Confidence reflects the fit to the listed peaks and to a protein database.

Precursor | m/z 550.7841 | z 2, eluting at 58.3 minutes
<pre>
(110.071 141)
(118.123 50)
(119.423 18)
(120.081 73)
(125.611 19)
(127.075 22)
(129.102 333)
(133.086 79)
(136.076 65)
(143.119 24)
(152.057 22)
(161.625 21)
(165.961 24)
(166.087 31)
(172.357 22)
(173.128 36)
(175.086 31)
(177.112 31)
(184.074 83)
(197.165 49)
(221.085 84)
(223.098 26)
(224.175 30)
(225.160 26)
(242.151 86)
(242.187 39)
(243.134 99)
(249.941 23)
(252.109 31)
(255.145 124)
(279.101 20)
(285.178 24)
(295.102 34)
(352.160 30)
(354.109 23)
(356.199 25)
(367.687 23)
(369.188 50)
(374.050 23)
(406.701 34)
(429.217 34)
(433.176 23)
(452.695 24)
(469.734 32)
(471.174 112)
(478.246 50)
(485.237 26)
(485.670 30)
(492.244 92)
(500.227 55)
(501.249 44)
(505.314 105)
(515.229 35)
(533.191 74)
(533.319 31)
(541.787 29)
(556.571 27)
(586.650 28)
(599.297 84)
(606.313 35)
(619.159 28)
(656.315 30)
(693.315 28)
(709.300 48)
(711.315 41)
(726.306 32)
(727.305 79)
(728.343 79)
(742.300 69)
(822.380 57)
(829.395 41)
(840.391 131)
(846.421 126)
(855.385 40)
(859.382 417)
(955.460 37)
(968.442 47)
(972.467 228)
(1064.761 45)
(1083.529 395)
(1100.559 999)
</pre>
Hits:
- KLMEVMNHV, 99%
PTMs: none
Monoisotopic mass: 1099.5518 Da
Precursor error: +1.7 ppm
Cleavages seen: 8 of 8
Marked peaks: prec (1100.559); y7 (859.382); y8 (972.467); immonium H (110.071); b7 (846.421); y2 (255.145); b8^2 (492.244); y5 (599.297); y6 (728.343); y4 (500.227); y3 (369.188); y6-NH3 (711.315); b7-NH3 (829.395); b2 (242.187); y3-NH3 (352.160); b2-H2O (224.175); b4-NH3 (485.237); b2-NH3 (225.160); b3-NH3 (356.199)

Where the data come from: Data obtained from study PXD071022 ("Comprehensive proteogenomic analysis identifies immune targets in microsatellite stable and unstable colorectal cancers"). Species of origin: Homo sapiens. Data were acquired on peptides that had not been treated with a protease. Spectrometer: Orbitrap Ascend.